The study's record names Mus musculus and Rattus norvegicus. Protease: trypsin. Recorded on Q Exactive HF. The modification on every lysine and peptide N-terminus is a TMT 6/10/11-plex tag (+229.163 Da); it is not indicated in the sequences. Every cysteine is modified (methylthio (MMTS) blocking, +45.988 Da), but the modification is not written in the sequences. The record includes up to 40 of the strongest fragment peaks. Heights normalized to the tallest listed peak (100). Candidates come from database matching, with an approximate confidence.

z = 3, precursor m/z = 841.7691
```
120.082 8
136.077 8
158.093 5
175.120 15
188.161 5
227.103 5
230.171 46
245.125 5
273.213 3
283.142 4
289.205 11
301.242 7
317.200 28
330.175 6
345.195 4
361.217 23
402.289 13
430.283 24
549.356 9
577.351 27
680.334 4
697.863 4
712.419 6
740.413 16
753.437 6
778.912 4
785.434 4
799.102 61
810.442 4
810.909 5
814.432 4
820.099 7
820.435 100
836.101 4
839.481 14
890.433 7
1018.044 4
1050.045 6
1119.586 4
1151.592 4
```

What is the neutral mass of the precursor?
Result 2522.285 Da; calc: (m/z − 1.00728) × 3.

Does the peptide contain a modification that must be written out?
Yes, as follows: oxidation on M8 and oxidation on M12.

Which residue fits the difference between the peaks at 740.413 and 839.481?
The spacing comes out at 99.068. That corresponds to valine (V), residue mass 99.068.

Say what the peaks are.
120.082 [immonium F], 136.077 [immonium Y], 158.093 [y1-17], 175.120 [y1], 227.103 [internal PE], 245.125 [y2-17], 289.205 [a1], 317.200 [b1], 361.217 [y3], 402.289 [a2], 430.283 [b2], 549.356 [a3], 577.351 [b3], 712.419 [a4], 740.413 [b4], 785.434 [b9^2], 820.435 [precursor-64^3], 839.481 [b5], 890.433 [y8-64]

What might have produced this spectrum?
SIFYVPEM(ox)KPSM(ox)FDVSR
How sure: very high

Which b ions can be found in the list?
b1, b2, b3, b4, b5 and b9.

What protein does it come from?
Heat shock protein 75 kDa, mitochondrial (Trap1, Q9CQN1, Mus musculus), residues 343 to 359; number of other genes with the same peptide: 1.

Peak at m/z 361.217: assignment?
m/z 361.217 represents y3, namely the last 3 residues (VSR), charge 1+.